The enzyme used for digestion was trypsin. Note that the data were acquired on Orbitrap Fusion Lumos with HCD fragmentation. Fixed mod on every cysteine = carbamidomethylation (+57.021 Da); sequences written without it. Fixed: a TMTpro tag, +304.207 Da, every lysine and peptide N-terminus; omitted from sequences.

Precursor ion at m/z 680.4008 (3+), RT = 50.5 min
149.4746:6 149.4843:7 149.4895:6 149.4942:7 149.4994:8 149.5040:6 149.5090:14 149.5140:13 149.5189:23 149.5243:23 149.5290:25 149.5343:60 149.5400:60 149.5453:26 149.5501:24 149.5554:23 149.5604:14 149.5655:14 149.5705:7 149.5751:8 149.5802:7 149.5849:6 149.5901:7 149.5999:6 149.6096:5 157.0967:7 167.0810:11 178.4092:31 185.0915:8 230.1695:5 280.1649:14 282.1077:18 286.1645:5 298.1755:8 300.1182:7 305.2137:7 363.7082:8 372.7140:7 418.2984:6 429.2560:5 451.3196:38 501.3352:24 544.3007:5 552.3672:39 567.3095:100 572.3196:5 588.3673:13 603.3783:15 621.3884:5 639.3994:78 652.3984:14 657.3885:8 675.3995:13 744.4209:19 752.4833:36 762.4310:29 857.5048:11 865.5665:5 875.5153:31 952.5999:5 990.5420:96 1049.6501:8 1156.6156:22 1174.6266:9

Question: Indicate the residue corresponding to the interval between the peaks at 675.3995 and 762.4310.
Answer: Delta = 87.0315; match: serine (S) (residue mass 87.0320).

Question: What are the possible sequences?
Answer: PVSSSIDPSLLSTK, probability 99%

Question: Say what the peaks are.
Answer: internal PS-CO at 157.0967, internal PS-H2O at 167.0810, internal PS at 185.0915, internal PSL-H2O at 280.1649, internal DPS-H2O at 282.1077, internal PSL at 298.1755, internal DPS at 300.1182, cleaved tag at 305.2137, y1 at 451.3196, b2 at 501.3352, y2 at 552.3672, b3 at 588.3673, y3-H2O at 621.3884, y3 at 639.3994, b4-H2O at 657.3885, b4 at 675.3995, b5-H2O at 744.4209, y4 at 752.4833, b5 at 762.4310, b6-H2O at 857.5048, y5 at 865.5665, b6 at 875.5153, y6 at 952.5999, b7 at 990.5420, y7 at 1049.6501, b9-H2O at 1156.6156, b9 at 1174.6266

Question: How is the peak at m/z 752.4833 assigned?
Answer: The peak at m/z 752.4833 is assigned to y4, which represents the last 4 residues (LSTK), charge 1+.

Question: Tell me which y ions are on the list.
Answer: y1, y2, y3, y4, y5, y6 and y7.

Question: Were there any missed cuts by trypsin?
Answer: Missed cleavages: none.